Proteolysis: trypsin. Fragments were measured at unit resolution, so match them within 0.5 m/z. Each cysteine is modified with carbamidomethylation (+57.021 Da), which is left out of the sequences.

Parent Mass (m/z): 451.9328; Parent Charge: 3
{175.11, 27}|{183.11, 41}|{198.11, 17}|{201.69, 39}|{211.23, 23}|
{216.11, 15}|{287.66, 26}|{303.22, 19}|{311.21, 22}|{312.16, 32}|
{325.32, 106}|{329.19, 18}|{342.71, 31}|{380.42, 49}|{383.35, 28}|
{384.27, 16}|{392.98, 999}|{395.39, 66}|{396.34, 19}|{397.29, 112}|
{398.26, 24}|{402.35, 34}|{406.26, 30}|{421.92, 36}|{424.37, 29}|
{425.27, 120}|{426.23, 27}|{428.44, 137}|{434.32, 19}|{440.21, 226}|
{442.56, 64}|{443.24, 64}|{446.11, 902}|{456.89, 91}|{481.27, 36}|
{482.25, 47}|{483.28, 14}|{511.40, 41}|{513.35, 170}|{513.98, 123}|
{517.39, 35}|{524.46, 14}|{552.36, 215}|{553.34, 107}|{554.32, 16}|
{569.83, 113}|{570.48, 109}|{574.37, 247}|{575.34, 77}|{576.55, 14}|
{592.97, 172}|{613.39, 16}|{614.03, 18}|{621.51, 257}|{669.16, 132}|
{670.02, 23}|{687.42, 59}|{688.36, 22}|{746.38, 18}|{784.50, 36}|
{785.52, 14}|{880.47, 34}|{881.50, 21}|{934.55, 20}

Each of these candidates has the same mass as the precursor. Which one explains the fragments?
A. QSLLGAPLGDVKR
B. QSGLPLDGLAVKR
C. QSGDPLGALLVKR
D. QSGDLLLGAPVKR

(A)
Matched ions (b and y): 19 for A, 9 for B, 7 for C and 10 for D.

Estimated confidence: confident
Assignments: 392.98 is y7^2 | 446.11 is precursor-H2O^3 | 574.37 is y5 | 552.36 is b6-H2O | 513.35 is y10^2 | 428.44 is y8^2 | 425.27 is b4-NH3 | 569.83 is y11^2 | 325.32 is b7-H2O^2 | 456.89 is y9^2 | 575.34 is y5 13C | 687.42 is y6 | 482.25 is b5-NH3 | 201.69 is y3^2 | 481.27 is b5-H2O | 784.50 is y7 | 517.39 is y4 | 402.35 is y3 | 312.16 is b3-NH3 | 424.37 is b4-H2O | 426.23 is b4-NH3 13C | 175.11 is y1 | 287.66 is y5^2 | 688.36 is y6 13C | 311.21 is b3-H2O | 785.52 is y7 13C | 483.28 is b5-NH3 13C